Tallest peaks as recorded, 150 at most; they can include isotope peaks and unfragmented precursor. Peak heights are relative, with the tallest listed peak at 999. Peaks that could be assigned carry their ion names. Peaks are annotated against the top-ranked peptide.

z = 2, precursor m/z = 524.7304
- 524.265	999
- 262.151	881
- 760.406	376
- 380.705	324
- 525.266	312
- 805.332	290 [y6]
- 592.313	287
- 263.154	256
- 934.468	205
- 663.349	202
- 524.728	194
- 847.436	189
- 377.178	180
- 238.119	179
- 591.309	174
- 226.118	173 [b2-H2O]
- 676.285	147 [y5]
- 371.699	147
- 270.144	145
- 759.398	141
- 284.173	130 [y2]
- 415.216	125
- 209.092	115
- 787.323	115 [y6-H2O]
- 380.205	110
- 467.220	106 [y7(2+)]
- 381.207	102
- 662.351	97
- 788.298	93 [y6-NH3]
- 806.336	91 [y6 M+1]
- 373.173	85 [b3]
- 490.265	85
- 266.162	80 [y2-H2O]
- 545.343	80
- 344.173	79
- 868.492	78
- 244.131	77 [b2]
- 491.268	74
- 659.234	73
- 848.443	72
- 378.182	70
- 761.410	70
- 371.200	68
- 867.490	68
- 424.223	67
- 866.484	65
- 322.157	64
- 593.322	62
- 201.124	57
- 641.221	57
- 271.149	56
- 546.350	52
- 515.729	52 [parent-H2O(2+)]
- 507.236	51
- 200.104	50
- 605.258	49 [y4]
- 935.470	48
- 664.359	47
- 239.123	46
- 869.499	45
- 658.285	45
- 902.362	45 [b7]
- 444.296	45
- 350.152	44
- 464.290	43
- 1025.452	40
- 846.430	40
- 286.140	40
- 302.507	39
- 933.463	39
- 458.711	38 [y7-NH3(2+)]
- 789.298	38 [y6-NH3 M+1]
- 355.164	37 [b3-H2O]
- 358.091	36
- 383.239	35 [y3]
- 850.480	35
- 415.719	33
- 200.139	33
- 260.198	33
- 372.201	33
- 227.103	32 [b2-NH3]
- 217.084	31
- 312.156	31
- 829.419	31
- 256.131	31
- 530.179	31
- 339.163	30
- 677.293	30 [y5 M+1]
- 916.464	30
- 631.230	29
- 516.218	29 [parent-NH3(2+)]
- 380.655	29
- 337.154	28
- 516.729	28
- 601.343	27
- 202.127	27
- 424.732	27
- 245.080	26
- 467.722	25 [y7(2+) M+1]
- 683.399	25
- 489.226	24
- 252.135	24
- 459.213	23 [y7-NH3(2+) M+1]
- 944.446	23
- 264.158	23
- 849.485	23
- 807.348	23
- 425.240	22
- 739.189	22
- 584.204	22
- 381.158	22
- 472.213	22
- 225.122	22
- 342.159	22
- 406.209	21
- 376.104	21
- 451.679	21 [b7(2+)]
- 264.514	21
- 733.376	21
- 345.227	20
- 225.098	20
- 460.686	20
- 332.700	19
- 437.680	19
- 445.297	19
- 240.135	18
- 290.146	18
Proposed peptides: {"DKEAC[Cysteinyl]VHK": "90%"}
Mods: cysteinylation on C5
Formula: C41H69N13O15S2
Calculated mass: 1047.4478 Da
Precursor mass error: -1.4 ppm
Share of listed intensity explained: 17%
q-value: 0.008
Source protein: Serotransferrin (TF, P02787)
Residues: 611-618
Taxon: Homo sapiens
Measured neutral mass: 1047.446 Da

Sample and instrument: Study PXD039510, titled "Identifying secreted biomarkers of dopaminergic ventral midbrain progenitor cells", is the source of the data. Organism(s): Homo sapiens. The sample: method: label-free LC-MS/MS, Q Exactive HF-X. Protease: trypsin. How were the ions fragmented? By HCD.